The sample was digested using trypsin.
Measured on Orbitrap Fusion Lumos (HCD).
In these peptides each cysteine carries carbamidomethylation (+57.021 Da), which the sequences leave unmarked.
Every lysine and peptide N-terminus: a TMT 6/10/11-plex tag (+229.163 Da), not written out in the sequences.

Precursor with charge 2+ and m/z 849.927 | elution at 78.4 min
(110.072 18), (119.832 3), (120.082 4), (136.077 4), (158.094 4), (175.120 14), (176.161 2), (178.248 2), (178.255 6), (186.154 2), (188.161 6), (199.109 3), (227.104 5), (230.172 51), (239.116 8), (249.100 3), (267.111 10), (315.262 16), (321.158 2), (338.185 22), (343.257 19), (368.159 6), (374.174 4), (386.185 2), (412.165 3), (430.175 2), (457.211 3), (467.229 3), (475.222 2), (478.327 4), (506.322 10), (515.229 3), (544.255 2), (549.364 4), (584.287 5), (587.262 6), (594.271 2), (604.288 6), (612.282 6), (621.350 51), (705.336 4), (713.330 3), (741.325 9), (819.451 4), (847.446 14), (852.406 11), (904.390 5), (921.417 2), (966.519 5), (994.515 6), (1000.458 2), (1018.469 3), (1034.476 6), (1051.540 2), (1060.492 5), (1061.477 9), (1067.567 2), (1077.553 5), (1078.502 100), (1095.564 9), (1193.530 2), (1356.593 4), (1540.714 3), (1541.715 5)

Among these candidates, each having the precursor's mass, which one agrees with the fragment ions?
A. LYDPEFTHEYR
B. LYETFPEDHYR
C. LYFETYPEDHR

Choose A, LYDPEFTHEYR. The b and y ion matches total 15 for A, 6 for B and 5 for C.

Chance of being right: 0.99
Fragment ions: 175.120 -> y1 +R; 338.185 -> y2 +Y; 467.229 -> y3 +E; 604.288 -> y4 +H; 705.336 -> y5 +T; 852.406 -> y6 +F; 1078.502 -> y8 +PE; 1193.530 -> y9 +D; 1356.593 -> y10 +Y; 343.257 -> b1 +L; 506.322 -> b2 +Y; 621.350 -> b3 +D; 847.446 -> b5 +PE; 994.515 -> b6 +F; 1095.564 -> b7 +T; 158.094 -> y1-NH3; 321.158 -> y2-NH3; 587.262 -> y4-NH3; 1060.492 -> y8-H2O; 1061.477 -> y8-NH3; 1077.553 -> b7-H2O; 315.262 -> a1; 478.327 -> a2; 819.451 -> a5; 966.519 -> a6; 1067.567 -> a7; 199.109 -> internal-PE-CO; 227.104 -> internal-PE; 239.116 -> internal-TH; 249.100 -> internal-HE-H2O; 267.111 -> internal-HE; 368.159 -> internal-THE; 374.174 -> internal-PEF; 386.185 -> internal-FTH; 412.165 -> internal-HEY-H2O; 430.175 -> internal-HEY; 475.222 -> internal-PEFT; 515.229 -> internal-EFTH; 612.282 -> internal-PEFTH; 741.325 -> internal-PEFTHE; 110.072 -> immonium H; 120.082 -> immonium F; 136.077 -> immonium Y; 230.172 -> intact tag